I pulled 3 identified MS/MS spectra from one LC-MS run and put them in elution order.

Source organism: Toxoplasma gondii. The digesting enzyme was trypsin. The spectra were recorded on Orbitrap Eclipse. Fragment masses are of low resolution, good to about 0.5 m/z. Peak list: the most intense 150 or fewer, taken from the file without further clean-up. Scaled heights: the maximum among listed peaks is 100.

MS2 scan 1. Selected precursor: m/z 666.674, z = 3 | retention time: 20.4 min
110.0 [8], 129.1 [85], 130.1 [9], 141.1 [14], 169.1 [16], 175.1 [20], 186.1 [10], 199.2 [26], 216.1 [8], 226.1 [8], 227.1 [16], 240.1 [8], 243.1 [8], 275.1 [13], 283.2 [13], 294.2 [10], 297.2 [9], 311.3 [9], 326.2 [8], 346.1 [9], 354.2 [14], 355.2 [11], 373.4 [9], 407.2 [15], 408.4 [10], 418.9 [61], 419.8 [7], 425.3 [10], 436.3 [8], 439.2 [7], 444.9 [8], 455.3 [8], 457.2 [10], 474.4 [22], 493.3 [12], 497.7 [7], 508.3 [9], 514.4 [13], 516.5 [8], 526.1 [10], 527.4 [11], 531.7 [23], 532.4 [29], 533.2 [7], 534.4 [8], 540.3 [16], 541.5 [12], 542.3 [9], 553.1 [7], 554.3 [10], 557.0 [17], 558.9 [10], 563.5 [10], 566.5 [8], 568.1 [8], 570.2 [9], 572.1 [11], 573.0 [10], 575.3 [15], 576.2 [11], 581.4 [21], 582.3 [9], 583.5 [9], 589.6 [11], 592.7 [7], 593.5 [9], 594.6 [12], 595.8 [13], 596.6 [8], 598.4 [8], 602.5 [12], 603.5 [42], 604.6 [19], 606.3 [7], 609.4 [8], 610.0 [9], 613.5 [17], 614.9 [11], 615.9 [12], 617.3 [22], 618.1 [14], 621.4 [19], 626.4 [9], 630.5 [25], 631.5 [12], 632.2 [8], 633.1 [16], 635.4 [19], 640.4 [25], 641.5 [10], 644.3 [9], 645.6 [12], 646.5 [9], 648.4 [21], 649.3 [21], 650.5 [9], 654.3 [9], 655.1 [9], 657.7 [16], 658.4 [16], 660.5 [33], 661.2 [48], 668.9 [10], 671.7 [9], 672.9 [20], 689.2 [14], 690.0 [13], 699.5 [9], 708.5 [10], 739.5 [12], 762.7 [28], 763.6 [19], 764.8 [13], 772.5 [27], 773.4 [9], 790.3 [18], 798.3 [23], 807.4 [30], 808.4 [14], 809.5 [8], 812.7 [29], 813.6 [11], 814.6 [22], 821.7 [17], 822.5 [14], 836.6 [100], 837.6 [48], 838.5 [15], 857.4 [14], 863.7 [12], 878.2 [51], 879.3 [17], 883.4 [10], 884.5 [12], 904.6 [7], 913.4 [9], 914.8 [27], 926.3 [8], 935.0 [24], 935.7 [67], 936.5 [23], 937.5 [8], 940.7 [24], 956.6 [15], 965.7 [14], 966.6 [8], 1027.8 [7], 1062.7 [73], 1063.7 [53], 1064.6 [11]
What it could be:
1) KNC(+57.02)AFGEKPEPVNTHLR isolated at M+1 [confident]
Protein match: Ribosomal protein RPS15 (TGRH88_024580, A0A7J6K8A0)
Protein positions: 70-86
Protein's organism: Toxoplasma gondii
Fragment annotation: 425.3 y3+ | 640.4 y5+ | 739.5 y6+ | 836.6 y7+ | 418.9 y7++ | 965.7 y8+ | 1062.7 y9+ | 762.7 y13++ | 878.2 y15++ | 243.1 b2+ | 621.4 b5+ | 807.4 b7+ | 581.4 b10++ | 457.2 b4-NH3+ | 474.4 b4+ or y8-H2O++ | 110.0 imm. H | 641.5 y5+ iso1 | 808.4 b7+ iso1 | 837.6 y7+ iso1 | 966.6 y8+ iso1 | 1063.7 y9+ iso1

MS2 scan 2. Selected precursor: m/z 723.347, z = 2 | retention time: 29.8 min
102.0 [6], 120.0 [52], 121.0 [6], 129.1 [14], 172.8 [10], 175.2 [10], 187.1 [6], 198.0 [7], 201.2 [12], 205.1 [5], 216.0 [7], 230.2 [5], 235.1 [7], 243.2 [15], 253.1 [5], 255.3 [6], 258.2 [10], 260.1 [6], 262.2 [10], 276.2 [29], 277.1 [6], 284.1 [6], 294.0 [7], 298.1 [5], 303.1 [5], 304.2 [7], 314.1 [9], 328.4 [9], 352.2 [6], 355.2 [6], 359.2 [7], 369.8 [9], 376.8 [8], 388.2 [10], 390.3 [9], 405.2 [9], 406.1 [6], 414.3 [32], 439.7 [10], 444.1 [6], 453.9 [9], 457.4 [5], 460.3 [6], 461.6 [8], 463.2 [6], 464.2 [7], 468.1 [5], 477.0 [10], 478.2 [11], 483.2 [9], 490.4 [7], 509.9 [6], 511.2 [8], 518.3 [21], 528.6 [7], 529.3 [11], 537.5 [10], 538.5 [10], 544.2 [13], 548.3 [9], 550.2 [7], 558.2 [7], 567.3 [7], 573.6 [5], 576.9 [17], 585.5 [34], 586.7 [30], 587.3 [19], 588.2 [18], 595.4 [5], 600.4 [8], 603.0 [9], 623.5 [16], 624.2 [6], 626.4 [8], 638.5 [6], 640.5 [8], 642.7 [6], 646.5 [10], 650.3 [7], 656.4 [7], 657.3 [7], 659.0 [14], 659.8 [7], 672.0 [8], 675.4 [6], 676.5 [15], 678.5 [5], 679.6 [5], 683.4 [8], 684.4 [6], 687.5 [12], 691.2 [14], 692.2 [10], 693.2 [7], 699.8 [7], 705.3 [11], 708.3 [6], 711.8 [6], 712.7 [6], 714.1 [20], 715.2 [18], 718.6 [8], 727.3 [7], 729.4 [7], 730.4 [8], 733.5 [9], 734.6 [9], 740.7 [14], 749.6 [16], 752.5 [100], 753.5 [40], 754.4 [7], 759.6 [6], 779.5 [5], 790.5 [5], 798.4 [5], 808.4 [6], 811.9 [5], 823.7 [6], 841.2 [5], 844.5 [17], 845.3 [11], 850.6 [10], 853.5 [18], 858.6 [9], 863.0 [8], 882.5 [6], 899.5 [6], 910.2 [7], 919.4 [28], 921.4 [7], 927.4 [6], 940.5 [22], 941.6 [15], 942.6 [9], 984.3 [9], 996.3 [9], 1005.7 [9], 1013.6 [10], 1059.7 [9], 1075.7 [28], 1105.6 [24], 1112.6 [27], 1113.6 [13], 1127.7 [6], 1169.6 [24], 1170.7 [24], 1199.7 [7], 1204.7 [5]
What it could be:
1) AGFGGDSTPHLETR isolated at M+1 [confident]
Protein match: Uncharacterized protein (TGME49_257370, A0A125YUP8)
Protein positions: 797-810
Protein's organism: Toxoplasma gondii
Fragment annotation: 175.2 y1+ | 405.2 y3+ | 518.3 y4+ | 752.5 y6+ | 853.5 y7+ | 940.5 y8+ | 1112.6 y10+ | 659.0 y12++ | 687.5 y13++ | 129.1 b2+ | 390.3 b5+ | 790.5 b9+ | 927.4 b10+ | 388.2 y3-NH3+ | 638.5 y5-NH3+ | 675.4 b8-H2O+ | 899.5 a10+ | 258.2 b3-H2O+ or y2-H2O+ | 276.2 b3+ or y2+ | 585.5 y11++ or b12++ | 1169.6 y11+ or b12+ | 714.1 prec-H2O++ | 120.0 imm. F | 753.5 y6+ iso1 | 941.6 y8+ iso1 | 1113.6 y10+ iso1

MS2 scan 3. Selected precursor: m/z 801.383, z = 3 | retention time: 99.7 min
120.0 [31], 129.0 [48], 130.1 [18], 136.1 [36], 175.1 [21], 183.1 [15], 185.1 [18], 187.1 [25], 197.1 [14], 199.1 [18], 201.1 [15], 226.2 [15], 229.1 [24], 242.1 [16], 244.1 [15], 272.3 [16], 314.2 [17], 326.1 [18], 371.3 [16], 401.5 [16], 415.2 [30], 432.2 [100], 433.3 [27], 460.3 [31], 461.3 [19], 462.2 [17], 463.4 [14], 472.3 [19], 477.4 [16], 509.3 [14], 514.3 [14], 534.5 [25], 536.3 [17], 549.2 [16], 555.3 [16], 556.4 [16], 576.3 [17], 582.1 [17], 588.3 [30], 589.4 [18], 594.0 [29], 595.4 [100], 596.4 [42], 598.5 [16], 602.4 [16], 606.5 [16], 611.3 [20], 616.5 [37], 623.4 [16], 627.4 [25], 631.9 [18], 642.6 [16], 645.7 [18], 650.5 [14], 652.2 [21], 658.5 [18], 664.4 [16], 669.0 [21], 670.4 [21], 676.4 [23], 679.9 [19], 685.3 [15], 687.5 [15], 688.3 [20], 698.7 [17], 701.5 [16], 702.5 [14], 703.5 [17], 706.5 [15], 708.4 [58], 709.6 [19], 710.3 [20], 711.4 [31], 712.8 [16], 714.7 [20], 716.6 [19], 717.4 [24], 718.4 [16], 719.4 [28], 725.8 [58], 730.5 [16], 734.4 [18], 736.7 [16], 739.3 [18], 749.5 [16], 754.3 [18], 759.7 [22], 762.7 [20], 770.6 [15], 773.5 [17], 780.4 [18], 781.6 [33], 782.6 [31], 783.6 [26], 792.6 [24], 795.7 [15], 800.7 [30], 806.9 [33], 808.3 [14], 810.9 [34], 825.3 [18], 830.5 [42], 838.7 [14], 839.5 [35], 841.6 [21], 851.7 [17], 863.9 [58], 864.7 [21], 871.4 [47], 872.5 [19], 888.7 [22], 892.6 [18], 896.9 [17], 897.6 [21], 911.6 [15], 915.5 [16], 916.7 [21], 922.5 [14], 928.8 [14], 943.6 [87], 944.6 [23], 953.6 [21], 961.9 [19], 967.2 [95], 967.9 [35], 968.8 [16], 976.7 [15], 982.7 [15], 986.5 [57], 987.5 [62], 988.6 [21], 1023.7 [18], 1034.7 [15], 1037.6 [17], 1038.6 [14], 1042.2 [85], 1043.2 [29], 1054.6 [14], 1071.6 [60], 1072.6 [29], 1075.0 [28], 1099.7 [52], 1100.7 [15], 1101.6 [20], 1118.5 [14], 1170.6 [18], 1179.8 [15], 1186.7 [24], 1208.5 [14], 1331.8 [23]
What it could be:
1) DSTREQLLQC(+57.02)ALDYLYPC(+57.02)R isolated at M+1 [confident]
Protein match: Variable surface lipoprotein (TGME49_306350, S8EVK4)
Protein positions: 146-164
Protein's organism: Toxoplasma gondii
Fragment annotation: 432.2 y3+ | 595.4 y4+ | 708.4 y5+ | 871.4 y6+ | 986.5 y7+ | 1099.7 y8+ | 1170.6 y9+ | 460.3 b4+ | 717.4 b6+ | 830.5 b7+ | 943.6 b8+ | 472.3 b8++ | 1071.6 b9+ | 536.3 b9++ | 616.5 b10++ | 652.2 b11++ | 185.1 b2-H2O+ | 175.1 y1+ or a2+ | 136.1 imm. Y | 433.3 y3+ iso1 | 596.4 y4+ iso1 | 709.6 y5+ iso1 | 872.5 y6+ iso1 | 944.6 b8+ iso1 | 1072.6 b9+ iso1 | 1100.7 y8+ iso1